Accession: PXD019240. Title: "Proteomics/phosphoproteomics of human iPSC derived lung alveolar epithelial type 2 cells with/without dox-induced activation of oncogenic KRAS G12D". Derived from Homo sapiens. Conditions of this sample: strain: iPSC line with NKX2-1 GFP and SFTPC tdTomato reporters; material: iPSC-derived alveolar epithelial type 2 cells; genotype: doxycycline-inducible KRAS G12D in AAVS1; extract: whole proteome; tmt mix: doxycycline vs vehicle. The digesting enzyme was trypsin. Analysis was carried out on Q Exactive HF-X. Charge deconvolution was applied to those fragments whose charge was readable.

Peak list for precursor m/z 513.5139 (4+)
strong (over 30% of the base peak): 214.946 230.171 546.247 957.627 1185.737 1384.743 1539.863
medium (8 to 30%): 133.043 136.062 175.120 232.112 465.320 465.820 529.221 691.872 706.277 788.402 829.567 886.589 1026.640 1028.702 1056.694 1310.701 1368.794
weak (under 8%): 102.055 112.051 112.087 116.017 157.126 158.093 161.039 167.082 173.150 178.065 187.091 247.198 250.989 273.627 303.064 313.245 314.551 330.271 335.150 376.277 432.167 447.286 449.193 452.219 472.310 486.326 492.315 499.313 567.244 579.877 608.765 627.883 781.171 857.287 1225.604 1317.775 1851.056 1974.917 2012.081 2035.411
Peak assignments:
175.120: y1 +R
335.150: y2 +C[Carbamidomethyl]
449.193: y3 +N
546.247: y4 +P
273.627: y4++
706.277: y5 +C[Carbamidomethyl]
472.310: b3 +GGK[TMT6plex]
829.567: b4 +K[TMT6plex]
886.589: b5 +G
957.627: b6 +A
1056.694: b7 +V
1185.737: b8 +E
158.093: y1-NH3
432.167: y3-NH3
529.221: y4-NH3
1028.702: a7
486.326: int K[TMT6plex]GA
102.055: imm E
112.087: imm R-NH3
133.043: imm C(cam)
230.171: whole tag
Assignment: GGK[TMT6plex]K[TMT6plex]GAVEC[Carbamidomethyl]C[Carbamidomethyl]PNC[Carbamidomethyl]R
Estimated probability: 99%
Competing matches: none found
Modifications: a TMT 6/10/11-plex tag on K3, a TMT 6/10/11-plex tag on K4, carbamidomethylation on C9, carbamidomethylation on C10 and carbamidomethylation on C13; Theoretical neutral mass: 2050.0276 Da; Mass error: -0.5 ppm; Intensity explained: 46%; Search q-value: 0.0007